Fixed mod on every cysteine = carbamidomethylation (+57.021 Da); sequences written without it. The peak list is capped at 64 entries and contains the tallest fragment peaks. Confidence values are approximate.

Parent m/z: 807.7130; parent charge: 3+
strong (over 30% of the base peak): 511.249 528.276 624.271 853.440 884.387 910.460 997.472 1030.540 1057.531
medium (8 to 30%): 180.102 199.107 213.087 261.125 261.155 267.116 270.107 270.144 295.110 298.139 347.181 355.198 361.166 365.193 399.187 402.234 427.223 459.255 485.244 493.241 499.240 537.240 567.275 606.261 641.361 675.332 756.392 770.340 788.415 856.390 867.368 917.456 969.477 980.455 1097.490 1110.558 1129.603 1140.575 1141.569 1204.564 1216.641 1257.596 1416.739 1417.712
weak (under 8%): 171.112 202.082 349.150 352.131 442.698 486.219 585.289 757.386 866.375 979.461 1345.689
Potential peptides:
1. NLHGDSPYLIM[Oxidation]FGP[Oxidation]DICGPGTK (confidence 70%)
Assigned peaks: 402.234 y4 | 459.255 y5 | 1097.490 y20 2+ | 365.193 b3 | 537.240 b5 | 624.271 b6 | 361.166 b7 2+ | 884.387 b8 | 442.698 b8 2+ | 997.472 b9 | 499.240 b9 2+ | 1110.558 b10 | 1257.596 b11 | 347.181 b3-H2O | 606.261 b6-H2O | 866.375 b8-H2O | 867.368 b8-NH3 | 979.461 b9-H2O | 980.455 b9-NH3 | 856.390 a8 | 969.477 a9 | 352.131 internal M[Oxidation]FG | 399.187 internal GP[Oxidation]DI

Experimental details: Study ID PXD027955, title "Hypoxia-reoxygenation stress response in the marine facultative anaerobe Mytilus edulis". The sample material stems from Mytilus edulis. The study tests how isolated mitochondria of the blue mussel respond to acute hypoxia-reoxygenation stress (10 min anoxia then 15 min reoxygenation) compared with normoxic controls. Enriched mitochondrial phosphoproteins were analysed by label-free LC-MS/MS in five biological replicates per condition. Recorded for this sample: material: digestive gland mitochondria; extract: phosphoprotein enrichment; treatment: hypoxia-reoxygenation (10 min anoxia, 15 min reoxygenation). Digestion of the proteins employed trypsin. Recorded on Q Exactive.